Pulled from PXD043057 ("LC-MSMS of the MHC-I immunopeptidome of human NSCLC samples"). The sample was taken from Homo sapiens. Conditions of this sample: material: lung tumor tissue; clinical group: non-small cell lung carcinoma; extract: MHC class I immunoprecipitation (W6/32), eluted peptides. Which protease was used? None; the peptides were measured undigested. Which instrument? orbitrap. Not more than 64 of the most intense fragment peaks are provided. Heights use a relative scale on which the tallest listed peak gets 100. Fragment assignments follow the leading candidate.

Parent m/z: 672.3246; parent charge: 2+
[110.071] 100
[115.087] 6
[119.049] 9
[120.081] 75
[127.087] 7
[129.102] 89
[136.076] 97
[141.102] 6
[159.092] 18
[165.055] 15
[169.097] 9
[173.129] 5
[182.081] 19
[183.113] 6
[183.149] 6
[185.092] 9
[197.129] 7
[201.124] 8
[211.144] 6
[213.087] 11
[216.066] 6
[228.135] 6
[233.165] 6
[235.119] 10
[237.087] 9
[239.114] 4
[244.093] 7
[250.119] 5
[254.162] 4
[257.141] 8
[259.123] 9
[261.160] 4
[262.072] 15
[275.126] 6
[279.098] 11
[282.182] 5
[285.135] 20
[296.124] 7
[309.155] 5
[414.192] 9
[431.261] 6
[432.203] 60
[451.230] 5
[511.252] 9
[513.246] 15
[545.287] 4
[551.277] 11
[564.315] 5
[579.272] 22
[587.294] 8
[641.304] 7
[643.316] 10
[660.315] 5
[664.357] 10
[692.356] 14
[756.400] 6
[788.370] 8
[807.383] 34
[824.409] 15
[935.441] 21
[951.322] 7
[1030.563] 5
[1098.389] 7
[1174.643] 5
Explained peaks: y1 (182.081), y2 (296.124), b3 (432.203), b4 (579.272), b5 (692.356), b6 (807.383), b7 (935.441), y2-NH3 (279.098), b3-H2O (414.192), a4 (551.277), a5 (664.357), int. LN (228.135), int. FL-CO (233.165), int. DQ (244.093), int. FH-CO (257.141), int. FL (261.160), int. FH (285.135), int. HFLD (513.246), int. FHFL (545.287), immonium H (110.071), immonium F (120.081), immonium Y (136.076)
Best match: FFHFLDQLNY
Estimated confidence: 99%
Mods: none
Molecular formula: C67H86N14O16
Theoretical neutral mass: 1342.6346 Da
Precursor mass error: +0.0 ppm
Explained intensity: 58%
Backbone bonds with an ion: 7 of 9
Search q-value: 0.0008
From protein: Signal transducer and activator of transcription 2 (STAT2, P52630)
Measured neutral mass: 1342.635 Da